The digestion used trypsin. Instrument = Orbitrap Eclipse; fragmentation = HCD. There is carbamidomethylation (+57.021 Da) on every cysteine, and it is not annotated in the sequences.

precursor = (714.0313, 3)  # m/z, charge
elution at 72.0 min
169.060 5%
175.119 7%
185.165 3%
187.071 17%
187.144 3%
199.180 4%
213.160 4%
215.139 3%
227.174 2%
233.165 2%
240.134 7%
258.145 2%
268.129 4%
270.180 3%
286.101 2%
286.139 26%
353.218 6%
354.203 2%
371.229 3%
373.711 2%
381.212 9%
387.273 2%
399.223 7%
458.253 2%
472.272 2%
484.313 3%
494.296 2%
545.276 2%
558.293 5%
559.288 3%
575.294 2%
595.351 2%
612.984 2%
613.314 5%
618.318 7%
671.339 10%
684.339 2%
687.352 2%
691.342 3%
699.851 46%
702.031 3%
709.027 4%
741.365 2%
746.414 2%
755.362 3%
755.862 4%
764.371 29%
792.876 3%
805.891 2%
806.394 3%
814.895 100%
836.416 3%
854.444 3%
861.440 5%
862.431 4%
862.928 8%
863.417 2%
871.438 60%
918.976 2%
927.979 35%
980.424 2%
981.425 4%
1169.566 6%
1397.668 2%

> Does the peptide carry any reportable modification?
No, there is none to report.

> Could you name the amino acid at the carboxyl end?
Arginine, i.e. R.

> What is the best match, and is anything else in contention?
EGVLLTEGPEAENREEVLR
Match probability: 99%

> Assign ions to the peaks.
y14(2+): 814.895
y15(2+): 871.438
y12(2+): 699.851
y16(2+): 927.979
y13(2+): 764.371
b3: 286.139
b2: 187.071
y11(2+): 671.339
b4-H2O: 381.212
y15-NH3(2+): 862.928
y1: 175.119
b4: 399.223
b2-H2O: 169.060
y9(2+): 558.293
y15-H2O(2+): 862.431
y13-NH3(2+): 755.862
internal-LL-CO: 199.180
internal-VL: 213.160
b3-H2O: 268.129
a4: 371.229
y14-H2O(2+) isotope: 806.394
y13-H2O(2+): 755.362
internal-LT-CO: 187.144
y12-NH3(2+): 691.342
internal-VL-CO: 185.165
internal-GVL: 270.180
internal-LT: 215.139
internal-LL: 227.174
a3: 258.145
y16-H2O(2+): 918.976
y14-H2O(2+): 805.891
y7(2+): 458.253
b5-H2O: 494.296
y3: 387.273
Looks chimeric with: ARPFPDGLAEDIDKGEVSAR, charge 3, m/z 715.03; its peaks: y6 618.318, b7 741.365, y7 746.414, b8 854.444, y8 861.440, b13 1397.668